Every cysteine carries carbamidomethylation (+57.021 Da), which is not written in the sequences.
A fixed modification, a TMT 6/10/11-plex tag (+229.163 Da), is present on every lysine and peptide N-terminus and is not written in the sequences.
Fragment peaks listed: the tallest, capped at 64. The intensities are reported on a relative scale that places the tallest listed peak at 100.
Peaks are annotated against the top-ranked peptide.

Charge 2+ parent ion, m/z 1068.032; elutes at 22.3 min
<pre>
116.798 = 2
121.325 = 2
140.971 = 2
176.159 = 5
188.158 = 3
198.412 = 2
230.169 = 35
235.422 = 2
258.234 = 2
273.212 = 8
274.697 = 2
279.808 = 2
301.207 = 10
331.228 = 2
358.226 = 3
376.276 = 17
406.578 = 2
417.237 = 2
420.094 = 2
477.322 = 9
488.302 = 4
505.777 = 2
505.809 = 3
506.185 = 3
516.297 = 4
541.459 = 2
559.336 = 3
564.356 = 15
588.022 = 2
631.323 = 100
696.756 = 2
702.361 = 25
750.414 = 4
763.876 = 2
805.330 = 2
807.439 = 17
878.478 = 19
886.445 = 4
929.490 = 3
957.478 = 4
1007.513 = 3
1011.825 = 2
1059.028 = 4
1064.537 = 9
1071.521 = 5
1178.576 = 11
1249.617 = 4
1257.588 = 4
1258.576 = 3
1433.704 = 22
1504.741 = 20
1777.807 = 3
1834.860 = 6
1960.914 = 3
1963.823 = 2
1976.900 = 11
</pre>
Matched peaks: 376.276 [y1 +K]; 477.322 [y2 +T]; 564.356 [y3 +S]; 750.414 [y5 +GE]; 807.439 [y6 +G]; 878.478 [y7 +A]; 1007.513 [y8 +E]; 1064.537 [y9 +G]; 1178.576 [y10 +N]; 1249.617 [y11 +A]; 1433.704 [y13 +PS]; 1504.741 [y14 +A]; 1834.860 [y18]; 301.207 [b1 +A]; 358.226 [b2 +G]; 516.297 [b4 +GT]; 631.323 [b5 +D]; 702.361 [b6 +A]; 886.445 [b8 +PS]; 957.478 [b9 +A]; 1071.521 [b10 +N]; 1257.588 [b12 +GE]; 273.212 [a1]; 488.302 [a4]; 929.490 [a9]; 1059.028 [parent-H2O++]; 230.169 [intact tag]
Call: AGGTDAPSANGEAGGESTK 0.99
Modifications: only the fixed ones
Molecular formula: C81[13C]8H145N23[15N]2O35
Theoretical neutral mass: 2134.0544 Da
Explained intensity: 83%
Cleavages seen: 15 of 18
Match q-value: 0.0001
Species: Homo sapiens
Measured neutral mass: 2134.049 Da
Stretches of unproven order: G3-T4, P7-S8, G15-E16

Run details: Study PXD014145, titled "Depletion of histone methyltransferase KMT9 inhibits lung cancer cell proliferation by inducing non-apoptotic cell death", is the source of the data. Biological source: Homo sapiens. Protein cleavage by trypsin. Instrument: Q Exactive, HCD.